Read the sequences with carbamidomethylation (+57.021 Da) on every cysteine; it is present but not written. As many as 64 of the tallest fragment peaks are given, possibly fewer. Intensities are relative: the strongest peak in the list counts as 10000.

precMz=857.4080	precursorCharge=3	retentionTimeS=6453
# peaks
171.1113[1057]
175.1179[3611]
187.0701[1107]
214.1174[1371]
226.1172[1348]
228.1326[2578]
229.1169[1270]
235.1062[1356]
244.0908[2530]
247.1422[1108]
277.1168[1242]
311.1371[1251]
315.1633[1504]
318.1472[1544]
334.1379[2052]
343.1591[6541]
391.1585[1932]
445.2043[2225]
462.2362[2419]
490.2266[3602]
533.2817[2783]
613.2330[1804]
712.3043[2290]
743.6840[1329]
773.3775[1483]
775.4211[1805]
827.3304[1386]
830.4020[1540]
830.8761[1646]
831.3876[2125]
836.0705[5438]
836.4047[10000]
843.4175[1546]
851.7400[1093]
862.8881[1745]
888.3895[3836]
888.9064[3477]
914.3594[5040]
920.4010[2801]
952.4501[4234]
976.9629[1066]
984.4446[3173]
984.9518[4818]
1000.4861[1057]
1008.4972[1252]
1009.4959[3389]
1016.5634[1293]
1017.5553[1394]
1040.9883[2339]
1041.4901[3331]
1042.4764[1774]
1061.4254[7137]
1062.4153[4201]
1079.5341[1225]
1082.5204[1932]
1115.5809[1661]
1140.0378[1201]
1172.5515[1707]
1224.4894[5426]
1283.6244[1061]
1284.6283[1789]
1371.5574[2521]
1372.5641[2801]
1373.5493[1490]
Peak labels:
- 836.4047: precursor-CH4SO³⁺+i
- 343.1591: b4
- 836.0705: precursor-CH4SO³⁺
- 984.9518: y15²⁺+i
- 952.4501: y15-CH4SO²⁺
- 175.1179: y1
- 490.2266: b5
- 1041.4901: y16²⁺+i
- 984.4446: y15²⁺
- 920.4010: y14²⁺
- 228.1326: b3
- 1040.9883: y16²⁺
- 862.8881: y13²⁺
- 315.1633: a4
Interpretation: GGLDFLKDDENINSQPFM(+15.99)RW(+15.99)R - outside chance, 25% / GGLDFLKDDENINSQP(+15.99)FM(+15.99)RWR - outside chance, 5%
The doubt is over which residue is modified.
Precursor neutral mass: 2569.202 Da

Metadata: Digestion enzyme: trypsin. The instrument was Q Exactive.